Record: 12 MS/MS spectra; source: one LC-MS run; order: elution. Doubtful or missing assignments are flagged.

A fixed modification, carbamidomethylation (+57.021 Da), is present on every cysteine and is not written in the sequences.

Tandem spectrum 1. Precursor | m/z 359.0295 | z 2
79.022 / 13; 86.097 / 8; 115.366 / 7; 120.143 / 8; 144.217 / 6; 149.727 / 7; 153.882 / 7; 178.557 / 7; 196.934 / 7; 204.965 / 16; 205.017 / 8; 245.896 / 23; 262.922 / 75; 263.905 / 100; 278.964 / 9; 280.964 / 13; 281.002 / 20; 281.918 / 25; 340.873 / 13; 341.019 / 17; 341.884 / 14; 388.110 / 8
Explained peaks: no ion series assigned
Proposed sequence: no reliable match

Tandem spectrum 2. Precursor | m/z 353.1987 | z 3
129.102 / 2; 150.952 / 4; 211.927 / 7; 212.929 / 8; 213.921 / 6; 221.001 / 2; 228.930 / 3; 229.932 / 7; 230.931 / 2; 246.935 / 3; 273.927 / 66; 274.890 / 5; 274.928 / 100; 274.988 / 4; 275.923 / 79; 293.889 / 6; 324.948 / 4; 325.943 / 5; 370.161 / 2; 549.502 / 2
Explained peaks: no ion series assigned
Proposed sequence: no confident match

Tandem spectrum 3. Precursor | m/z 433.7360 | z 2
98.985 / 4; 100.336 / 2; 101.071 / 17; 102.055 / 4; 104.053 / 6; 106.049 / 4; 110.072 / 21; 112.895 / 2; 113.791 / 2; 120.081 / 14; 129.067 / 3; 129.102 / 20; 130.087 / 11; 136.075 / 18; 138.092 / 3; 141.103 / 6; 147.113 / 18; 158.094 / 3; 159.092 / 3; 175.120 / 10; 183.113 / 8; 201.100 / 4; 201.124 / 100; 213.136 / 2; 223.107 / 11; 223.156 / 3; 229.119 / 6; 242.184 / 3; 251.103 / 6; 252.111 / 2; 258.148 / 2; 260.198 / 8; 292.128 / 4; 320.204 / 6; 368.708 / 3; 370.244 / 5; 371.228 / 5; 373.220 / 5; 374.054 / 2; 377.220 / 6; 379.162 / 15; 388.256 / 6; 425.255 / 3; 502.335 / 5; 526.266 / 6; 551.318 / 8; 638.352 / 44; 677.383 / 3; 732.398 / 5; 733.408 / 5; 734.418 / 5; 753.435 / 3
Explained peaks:
147.113 → y1 +K
260.198 → y2 +I
388.256 → y3 +Q
551.318 → y4 +Y
638.352 → y5 +S
229.119 → b2 +DL
129.102 → y1-H2O
130.087 → y1-NH3
370.244 → y3-H2O
371.228 → y3-NH3
201.124 → a2
223.107 → int(SY-CO)
251.103 → int(SY)
292.128 → int(YQ)
379.162 → int(SYQ)
101.071 → Q immonium
136.075 → Y immonium
Proposed sequence: DLSYQIK
Probability: 90%
Close rivals: none found

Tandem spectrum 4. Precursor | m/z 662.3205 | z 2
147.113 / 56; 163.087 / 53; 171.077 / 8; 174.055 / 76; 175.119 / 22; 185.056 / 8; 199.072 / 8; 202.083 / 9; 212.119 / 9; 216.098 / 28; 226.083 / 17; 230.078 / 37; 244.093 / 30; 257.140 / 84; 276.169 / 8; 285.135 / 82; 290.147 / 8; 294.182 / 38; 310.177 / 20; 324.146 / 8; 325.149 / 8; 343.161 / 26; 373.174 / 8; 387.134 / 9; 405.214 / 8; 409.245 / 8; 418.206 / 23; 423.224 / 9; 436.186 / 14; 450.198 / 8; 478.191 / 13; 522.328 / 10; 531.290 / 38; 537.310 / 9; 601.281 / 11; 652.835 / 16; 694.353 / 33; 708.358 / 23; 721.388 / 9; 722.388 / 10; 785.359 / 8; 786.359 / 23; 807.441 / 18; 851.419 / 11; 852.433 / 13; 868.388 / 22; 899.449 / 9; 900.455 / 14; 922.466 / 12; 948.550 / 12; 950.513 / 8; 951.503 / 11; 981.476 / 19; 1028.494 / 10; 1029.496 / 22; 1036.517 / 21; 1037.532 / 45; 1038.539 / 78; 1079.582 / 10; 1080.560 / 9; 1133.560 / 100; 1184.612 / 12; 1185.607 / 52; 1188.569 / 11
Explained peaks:
147.113 → y1 +K
708.358 → y6
868.388 → y7 +C
981.476 → y8 +I
230.078 → b2 +ND
343.161 → b3 +I
325.149 → b3-H2O
202.083 → a2
Proposed sequence: NDIICPDTFTK
Probability: 70%
Close rivals: none found

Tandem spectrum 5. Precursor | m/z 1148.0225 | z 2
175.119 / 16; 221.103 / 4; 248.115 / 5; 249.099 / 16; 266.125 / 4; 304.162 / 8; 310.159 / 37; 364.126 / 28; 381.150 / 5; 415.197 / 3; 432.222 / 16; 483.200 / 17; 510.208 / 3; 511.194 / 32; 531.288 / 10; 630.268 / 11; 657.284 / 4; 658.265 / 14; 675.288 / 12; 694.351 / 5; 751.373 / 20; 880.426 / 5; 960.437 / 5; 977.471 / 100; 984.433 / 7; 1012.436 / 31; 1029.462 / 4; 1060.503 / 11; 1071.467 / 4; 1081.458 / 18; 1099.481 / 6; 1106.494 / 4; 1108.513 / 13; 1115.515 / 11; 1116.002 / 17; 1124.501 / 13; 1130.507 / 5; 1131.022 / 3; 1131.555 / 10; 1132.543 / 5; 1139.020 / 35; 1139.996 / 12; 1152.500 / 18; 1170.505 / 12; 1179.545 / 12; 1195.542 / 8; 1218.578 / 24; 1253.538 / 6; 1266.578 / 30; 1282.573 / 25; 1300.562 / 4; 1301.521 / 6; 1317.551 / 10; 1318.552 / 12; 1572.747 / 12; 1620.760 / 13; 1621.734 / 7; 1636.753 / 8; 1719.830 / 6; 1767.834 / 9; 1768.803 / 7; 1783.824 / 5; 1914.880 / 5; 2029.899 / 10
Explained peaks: no ion series assigned
Proposed sequence: unassigned

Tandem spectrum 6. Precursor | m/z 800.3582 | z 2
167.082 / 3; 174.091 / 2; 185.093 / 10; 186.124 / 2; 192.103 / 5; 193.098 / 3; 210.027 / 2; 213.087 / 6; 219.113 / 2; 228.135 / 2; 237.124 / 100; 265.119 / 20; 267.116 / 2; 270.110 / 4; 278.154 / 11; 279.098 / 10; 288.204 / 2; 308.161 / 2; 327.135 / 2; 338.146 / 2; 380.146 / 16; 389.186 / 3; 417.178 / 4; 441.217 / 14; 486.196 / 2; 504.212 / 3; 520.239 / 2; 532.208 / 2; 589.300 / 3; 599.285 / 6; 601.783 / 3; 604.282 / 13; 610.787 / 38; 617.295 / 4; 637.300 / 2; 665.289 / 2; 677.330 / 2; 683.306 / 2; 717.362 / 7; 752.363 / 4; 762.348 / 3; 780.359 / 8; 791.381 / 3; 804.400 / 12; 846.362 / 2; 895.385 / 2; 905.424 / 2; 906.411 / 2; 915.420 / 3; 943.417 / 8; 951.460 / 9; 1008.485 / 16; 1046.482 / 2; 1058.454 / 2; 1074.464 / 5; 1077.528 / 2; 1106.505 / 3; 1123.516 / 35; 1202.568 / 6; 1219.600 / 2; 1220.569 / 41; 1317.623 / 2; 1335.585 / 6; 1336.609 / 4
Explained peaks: no ion series assigned
Proposed sequence: not identified
A peptide near this m/z would explain some peaks: TYDPNGFSLYYMK, charge 2, m/z 799.87; its peaks: b2 265.119, y2 278.154, b3 380.146, y3 441.217, y4 604.282, y5 717.362, y6 804.400, y7 951.460, y8 1008.485

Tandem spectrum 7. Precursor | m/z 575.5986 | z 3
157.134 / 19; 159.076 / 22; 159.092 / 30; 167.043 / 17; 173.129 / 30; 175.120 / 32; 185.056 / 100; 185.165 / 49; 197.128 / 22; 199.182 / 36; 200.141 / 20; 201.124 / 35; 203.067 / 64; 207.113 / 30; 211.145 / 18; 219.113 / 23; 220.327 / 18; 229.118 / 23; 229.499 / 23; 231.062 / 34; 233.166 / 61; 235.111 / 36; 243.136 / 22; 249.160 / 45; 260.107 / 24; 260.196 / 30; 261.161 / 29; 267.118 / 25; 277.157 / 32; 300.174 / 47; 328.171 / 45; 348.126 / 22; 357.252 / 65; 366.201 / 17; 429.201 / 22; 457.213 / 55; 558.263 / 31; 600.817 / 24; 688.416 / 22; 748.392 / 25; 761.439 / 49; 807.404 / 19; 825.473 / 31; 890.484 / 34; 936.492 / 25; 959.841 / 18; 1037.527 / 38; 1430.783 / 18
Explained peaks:
260.196 → y2 +IK
357.252 → y3 +P
688.416 → y6 +MSI
825.473 → y7 +H
600.817 → y10++ +NNF
231.062 → b2 +DD
203.067 → a2
Proposed sequence: DDYMNNFHMSIPIK
Probability: 90%
Close rivals: none found

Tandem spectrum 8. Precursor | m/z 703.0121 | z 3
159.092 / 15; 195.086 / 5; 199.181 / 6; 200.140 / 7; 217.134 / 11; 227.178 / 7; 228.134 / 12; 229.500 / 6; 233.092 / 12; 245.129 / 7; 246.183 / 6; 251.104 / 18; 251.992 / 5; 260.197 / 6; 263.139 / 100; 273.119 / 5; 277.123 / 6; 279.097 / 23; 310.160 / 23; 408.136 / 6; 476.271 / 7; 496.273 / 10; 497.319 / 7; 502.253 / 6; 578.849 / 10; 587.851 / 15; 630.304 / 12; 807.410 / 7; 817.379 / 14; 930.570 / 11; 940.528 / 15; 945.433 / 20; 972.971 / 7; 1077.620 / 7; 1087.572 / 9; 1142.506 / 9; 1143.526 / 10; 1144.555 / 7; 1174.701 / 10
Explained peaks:
496.273 → y4
1087.572 → y9
279.097 → b2 +YD
408.136 → b3 +E
251.104 → a2
Proposed sequence: YDEATVGHFFPSFLSVYK
Probability: 80%
Close rivals: none found

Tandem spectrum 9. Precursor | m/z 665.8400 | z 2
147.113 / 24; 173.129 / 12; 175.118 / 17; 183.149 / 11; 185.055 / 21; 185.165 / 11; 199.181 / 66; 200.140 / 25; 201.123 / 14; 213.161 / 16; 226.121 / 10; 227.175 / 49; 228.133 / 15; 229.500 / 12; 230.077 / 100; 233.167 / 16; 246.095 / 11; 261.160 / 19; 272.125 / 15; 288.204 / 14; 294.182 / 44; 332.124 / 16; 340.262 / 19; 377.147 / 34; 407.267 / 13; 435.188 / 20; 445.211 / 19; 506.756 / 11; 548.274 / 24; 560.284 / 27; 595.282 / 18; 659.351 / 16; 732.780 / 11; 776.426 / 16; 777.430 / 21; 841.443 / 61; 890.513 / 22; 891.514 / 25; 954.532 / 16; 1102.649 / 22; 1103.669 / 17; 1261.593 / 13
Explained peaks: no ion series assigned
Proposed sequence: no reliable match

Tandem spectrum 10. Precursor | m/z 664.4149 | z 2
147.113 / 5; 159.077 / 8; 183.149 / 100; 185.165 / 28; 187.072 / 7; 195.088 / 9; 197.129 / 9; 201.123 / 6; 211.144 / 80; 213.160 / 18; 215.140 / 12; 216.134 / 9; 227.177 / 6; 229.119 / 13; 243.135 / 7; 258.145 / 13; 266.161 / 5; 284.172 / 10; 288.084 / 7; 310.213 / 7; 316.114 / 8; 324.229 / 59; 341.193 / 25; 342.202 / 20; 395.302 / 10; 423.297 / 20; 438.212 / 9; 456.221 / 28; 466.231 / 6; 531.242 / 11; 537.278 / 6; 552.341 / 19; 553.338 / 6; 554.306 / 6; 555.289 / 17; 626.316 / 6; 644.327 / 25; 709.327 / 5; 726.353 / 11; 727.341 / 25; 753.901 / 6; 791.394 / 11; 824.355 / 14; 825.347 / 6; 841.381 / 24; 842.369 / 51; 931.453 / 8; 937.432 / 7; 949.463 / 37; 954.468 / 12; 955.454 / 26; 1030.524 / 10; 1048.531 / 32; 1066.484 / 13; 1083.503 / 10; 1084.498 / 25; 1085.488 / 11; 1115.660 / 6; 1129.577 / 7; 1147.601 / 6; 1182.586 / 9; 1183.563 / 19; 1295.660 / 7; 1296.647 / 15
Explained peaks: no ion series assigned
Proposed sequence: unknown

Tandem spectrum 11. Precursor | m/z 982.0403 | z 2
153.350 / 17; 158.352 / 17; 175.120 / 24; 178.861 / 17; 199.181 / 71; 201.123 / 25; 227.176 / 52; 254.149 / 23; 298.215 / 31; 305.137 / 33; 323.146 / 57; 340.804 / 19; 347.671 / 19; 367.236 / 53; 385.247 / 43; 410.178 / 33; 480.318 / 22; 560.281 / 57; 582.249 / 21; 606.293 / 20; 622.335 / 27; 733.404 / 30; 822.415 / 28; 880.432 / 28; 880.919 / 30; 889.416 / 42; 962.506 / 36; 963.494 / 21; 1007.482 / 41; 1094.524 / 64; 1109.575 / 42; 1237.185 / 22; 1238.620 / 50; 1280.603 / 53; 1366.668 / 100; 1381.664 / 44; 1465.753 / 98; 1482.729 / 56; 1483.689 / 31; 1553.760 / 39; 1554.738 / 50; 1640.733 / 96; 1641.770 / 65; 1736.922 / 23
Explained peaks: no ion series assigned
Proposed sequence: none found
A peptide near this m/z would explain some peaks: NAHSATTWSGQYVGGAEAR, charge 2, m/z 981.96; its peaks: y1 175.120, b3 323.146, b4 410.178, y6 560.281, y8 822.415, y11 1094.524, y12 1280.603

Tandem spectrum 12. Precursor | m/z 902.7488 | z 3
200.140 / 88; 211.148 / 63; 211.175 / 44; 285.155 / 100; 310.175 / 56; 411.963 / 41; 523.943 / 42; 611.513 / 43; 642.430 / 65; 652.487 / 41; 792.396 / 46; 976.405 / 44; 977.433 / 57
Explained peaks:
310.175 → y2 +YK
976.405 → y15++
285.155 → b3 +GIN
Proposed sequence: GINIDEIFMTHFLENDNFMDYK
Probability: 60%
Close rivals: none found

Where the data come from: Experimental condition: organism: Plasmodium falciparum; strain: NF54; extract: streptavidin pull-down of biotinylated proteins; method: nanoLC-MS/MS Orbitrap Exploris 480 DDA positive mode. Proteins were proteolysed with trypsin. The technique used to fragment the peptides was HCD.